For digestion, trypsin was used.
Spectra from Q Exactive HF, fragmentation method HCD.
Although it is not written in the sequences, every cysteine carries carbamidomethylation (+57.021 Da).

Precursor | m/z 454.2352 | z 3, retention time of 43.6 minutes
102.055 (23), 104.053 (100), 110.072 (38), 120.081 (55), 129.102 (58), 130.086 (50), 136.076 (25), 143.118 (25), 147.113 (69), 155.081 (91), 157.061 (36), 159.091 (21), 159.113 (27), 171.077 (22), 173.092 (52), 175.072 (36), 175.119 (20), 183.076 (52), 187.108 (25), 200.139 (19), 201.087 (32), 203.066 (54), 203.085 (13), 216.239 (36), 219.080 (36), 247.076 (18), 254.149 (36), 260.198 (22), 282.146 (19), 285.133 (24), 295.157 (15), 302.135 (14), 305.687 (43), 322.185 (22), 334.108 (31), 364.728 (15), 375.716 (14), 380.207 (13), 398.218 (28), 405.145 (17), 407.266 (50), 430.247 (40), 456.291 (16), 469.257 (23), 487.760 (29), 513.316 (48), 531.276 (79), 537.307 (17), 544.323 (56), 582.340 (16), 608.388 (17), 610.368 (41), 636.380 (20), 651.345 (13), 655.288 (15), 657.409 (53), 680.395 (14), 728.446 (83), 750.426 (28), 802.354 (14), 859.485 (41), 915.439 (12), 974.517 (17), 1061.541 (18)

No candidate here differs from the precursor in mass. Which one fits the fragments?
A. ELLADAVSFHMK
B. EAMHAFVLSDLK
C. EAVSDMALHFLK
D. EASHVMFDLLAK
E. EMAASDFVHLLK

C, EAVSDMALHFLK. For the b and y ions, the match counts are 1 for A, 3 for B, 14 for C, 4 for D and 2 for E.

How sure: firm, 99%
Peak assignments:
102.055: a1
104.053: immonium M
110.072: immonium H
120.081: immonium F
129.102: y1-H2O
130.086: y1-NH3
147.113: y1
159.113: int VS-CO
173.092: a2
175.072: int SD-CO
183.076: b2-H2O
187.108: int VS
201.087: b2
203.066: int SD
203.085: int MA
219.080: int DM-CO
247.076: int DM
260.198: y2
282.146: b3-H2O
285.133: int HF
302.135: int VSD
322.185: int ALH
334.108: int SDM
364.728: y6²⁺
398.218: int LHF
405.145: int SDMA
407.266: y3
430.247: y7²⁺
469.257: int ALHF
487.760: y8²⁺
531.276: y9²⁺
544.323: y4
657.409: y5
728.446: y6
859.485: y7
974.517: y8
1061.541: y9